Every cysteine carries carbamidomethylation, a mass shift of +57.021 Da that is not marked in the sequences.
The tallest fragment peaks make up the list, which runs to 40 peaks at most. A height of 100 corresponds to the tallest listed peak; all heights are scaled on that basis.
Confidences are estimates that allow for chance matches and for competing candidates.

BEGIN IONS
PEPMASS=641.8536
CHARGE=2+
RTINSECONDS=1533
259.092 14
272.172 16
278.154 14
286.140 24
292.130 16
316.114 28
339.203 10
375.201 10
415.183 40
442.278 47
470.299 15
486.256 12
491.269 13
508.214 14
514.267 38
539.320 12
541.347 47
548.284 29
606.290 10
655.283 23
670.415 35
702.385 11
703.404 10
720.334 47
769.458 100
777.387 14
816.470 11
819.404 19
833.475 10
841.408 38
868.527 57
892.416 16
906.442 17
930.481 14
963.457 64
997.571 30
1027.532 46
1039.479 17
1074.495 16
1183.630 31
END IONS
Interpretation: VGEEVEVVGLRP
Match confidence: 0.99
Other candidates: nothing close
Molecular formula: C56H95N15O19; Calculated monoisotopic mass: 1281.6929 Da; Explained intensity: 41%; Cleavages seen: 7 of 11; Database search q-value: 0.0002; Neutral mass: 1281.693 Da; Cleavage: one end was not made by the enzyme; Stretches of unproven order: G2-E3, E6-V7, G9-L10, R11-P12
Identified fragments:
y2 272.172
b3 286.140
int(GEE) 316.114
b4 415.183
y4 442.278
y5 541.347
y7 769.458
y8 868.527
y9 997.571
y11 1183.630

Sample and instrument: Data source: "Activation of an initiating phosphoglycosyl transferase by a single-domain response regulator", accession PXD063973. Organism(s): Myxococcus xanthus DK 1622. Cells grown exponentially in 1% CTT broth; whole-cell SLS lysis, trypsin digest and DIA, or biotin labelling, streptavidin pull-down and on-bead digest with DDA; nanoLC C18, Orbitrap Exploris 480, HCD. The sample: strain: DK1622 background; material: cells. The protease used was trypsin. Data were collected with HCD fragmentation on Orbitrap Exploris 480.